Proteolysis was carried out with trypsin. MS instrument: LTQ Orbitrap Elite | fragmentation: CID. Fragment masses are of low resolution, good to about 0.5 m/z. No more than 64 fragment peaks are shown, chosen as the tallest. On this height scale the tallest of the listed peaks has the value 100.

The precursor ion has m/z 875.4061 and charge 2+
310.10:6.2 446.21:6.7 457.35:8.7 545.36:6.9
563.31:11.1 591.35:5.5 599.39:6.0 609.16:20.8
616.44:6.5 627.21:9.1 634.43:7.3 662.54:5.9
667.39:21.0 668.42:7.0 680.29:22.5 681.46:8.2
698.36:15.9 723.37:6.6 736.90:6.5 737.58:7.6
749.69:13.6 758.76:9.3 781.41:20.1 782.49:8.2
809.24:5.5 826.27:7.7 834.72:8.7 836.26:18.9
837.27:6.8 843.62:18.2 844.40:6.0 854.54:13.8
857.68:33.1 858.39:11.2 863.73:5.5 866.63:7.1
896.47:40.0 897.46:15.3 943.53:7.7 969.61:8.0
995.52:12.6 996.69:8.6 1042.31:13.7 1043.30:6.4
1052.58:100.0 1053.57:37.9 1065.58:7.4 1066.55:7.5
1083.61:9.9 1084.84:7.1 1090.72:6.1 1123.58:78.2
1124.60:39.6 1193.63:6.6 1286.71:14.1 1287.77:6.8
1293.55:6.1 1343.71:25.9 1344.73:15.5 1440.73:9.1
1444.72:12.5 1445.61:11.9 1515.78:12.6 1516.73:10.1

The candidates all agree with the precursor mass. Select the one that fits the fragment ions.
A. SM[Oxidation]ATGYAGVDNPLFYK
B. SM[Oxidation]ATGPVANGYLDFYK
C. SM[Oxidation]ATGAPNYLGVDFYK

Option A.

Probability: 0.90
Explained peaks: 310.10 y2, 446.21 b5-H2O, 457.35 y3, 599.39 a6, 609.16 b6-H2O, 627.21 b6, 667.39 y5, 668.42 y5 iso1, 680.29 b7-H2O, 681.46 b7-H2O iso1, 698.36 b7, 781.41 y6, 782.49 y6 iso1, 854.54 b9, 866.63 precursor-H2O++, 896.47 y7, 897.46 y7 iso1, 969.61 b10, 995.52 y8, 996.69 y8 iso1, 1052.58 y9, 1053.57 y9 iso1, 1065.58 b11-H2O, 1066.55 b11-NH3, 1083.61 b11, 1123.58 y10, 1124.60 y10 iso1, 1286.71 y11, 1287.77 y11 iso1, 1293.55 b13, 1343.71 y12, 1344.73 y12 iso1, 1440.73 b14, 1444.72 y13, 1445.61 y13 iso1, 1515.78 y14, 1516.73 y14 iso1